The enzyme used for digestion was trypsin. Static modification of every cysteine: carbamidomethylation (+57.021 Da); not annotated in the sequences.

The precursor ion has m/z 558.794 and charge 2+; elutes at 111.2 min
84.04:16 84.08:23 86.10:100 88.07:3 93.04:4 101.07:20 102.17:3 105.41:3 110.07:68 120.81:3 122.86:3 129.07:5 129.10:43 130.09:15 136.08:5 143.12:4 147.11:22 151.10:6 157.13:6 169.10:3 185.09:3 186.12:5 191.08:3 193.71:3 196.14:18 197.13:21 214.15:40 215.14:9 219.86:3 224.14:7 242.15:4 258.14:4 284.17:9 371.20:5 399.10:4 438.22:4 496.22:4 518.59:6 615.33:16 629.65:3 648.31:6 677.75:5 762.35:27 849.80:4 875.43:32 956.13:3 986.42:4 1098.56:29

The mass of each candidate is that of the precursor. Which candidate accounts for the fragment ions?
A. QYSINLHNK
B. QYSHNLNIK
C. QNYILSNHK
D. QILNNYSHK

D
In terms of matched b and y ions, the counts are 1 for A, 1 for B, 2 for C and 8 for D.

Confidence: almost certain, 99%
Explained peaks: 86.10 [Imm-L/I]; 110.07 [Imm-H]; 129.10 [y1-18]; 214.15 [a2]; 875.43 [y7]; 762.35 [y6]; 84.08 [Imm-K-17]; 147.11 [y1]; 101.07 [a1]; 84.04 [Imm-Q-17]; 130.09 [y1-17]; 284.17 [y2]; 224.14 [b2-18]; 648.31 [y5]; 136.08 [Imm-Y]; 371.20 [y3]; 438.22 [y7^2+]; 242.15 [b2]